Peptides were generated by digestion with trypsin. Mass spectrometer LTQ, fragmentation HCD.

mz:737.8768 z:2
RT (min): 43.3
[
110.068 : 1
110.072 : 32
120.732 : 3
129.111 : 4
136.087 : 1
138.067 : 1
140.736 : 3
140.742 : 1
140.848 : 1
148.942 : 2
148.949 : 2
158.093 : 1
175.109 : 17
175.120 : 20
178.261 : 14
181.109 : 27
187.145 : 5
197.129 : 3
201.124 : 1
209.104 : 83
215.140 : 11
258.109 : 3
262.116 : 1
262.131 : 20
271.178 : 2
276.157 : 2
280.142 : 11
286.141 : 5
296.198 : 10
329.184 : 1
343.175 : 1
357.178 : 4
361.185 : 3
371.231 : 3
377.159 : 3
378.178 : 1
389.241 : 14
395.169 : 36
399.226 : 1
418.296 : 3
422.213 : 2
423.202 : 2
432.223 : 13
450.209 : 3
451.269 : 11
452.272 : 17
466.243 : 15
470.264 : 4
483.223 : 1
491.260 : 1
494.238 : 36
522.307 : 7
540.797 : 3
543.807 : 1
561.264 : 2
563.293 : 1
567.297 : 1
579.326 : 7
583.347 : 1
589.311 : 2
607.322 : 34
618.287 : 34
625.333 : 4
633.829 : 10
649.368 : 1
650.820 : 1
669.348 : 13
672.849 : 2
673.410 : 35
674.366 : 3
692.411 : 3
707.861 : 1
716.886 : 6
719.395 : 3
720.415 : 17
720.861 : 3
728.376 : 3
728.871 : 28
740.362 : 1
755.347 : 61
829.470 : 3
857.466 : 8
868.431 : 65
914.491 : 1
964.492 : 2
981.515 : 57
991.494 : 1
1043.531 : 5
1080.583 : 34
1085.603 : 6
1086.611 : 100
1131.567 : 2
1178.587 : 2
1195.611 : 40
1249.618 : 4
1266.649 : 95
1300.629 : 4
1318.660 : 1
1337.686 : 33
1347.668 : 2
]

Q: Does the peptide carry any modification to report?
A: Nope.

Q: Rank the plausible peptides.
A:
  HAADVIIHGEAGER (99%)

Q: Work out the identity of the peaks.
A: immonium H 110.072 | y1-NH3 158.093 | y1 175.120 | a2 181.109 | b2 209.104 | AAD internal 258.109 | b3-H2O 262.131 | b3 280.142 | ADV internal 286.141 | y3-H2O 343.175 | AADV internal 357.178 | y3 361.185 | b4-H2O 377.159 | y7^2 378.178 | b4 395.169 | ADVI internal 399.226 | y4 432.223 | a5 466.243 | y9^2 491.260 | b5 494.238 | y10^2 540.797 | y5 561.264 | a6 579.326 | b6-H2O 589.311 | b6 607.322 | y6 618.287 | y12^2 633.829 | b13^2 650.820 | y13^2 669.348 | precursor-H2O^2 728.871 | y7 755.347 | a8 829.470 | b8 857.466 | y8 868.431 | b9 914.491 | y9-NH3 964.492 | y9 981.515 | b10 1043.531 | y10 1080.583 | y11-NH3 1178.587 | y11 1195.611 | y12-NH3 1249.618 | y12 1266.649 | b13 1300.629 | y13 1337.686

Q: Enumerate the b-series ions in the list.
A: b2, b3, b4, b5, b6, b8, b9, b10 and b13.

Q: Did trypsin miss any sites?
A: No missed sites.

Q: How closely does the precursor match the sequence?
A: The expected m/z is 737.8735, making the error +4.5 ppm.